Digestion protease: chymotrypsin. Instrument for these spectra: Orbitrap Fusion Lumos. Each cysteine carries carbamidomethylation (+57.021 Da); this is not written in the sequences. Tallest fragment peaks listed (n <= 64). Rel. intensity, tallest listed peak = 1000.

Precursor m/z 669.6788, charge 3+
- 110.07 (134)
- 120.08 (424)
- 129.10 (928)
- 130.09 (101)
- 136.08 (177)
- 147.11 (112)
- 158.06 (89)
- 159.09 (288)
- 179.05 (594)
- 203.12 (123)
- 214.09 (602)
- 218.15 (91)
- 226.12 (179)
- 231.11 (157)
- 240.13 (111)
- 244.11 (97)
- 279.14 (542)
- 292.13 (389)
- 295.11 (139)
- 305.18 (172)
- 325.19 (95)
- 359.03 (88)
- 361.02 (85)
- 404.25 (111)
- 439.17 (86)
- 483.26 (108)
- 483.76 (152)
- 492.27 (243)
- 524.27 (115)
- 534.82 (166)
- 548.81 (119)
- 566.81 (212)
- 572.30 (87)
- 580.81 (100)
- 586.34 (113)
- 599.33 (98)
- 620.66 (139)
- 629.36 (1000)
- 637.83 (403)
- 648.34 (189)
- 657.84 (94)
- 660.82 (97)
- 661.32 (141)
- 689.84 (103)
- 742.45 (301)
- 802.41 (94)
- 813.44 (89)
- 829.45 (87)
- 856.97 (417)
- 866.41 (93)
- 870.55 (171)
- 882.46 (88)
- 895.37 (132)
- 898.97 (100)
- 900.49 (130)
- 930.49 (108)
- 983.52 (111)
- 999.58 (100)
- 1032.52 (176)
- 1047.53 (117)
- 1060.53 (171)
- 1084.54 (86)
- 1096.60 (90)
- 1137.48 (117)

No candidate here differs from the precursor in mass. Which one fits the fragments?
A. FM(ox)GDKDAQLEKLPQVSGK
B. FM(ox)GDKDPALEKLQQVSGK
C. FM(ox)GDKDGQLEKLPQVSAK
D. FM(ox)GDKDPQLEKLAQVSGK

C, that is, FM(ox)GDKDGQLEKLPQVSAK.

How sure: very strong
Fragment annotation:
mz,ion
120.08,imm. F
129.10,y1-H2O
130.09,y1-NH3
147.11,y1
218.15,y2
231.11,b2-CH4SO
295.11,b2
305.18,y3
325.19,int(PQV)
404.25,y4
483.26,int(PQVSA)
620.66,y17+++
629.36,y6
689.84,b12++
742.45,y7
802.41,b14++
856.97,y16++
870.55,y8
895.37,b8
930.49,y17++
999.58,y9
1137.48,b10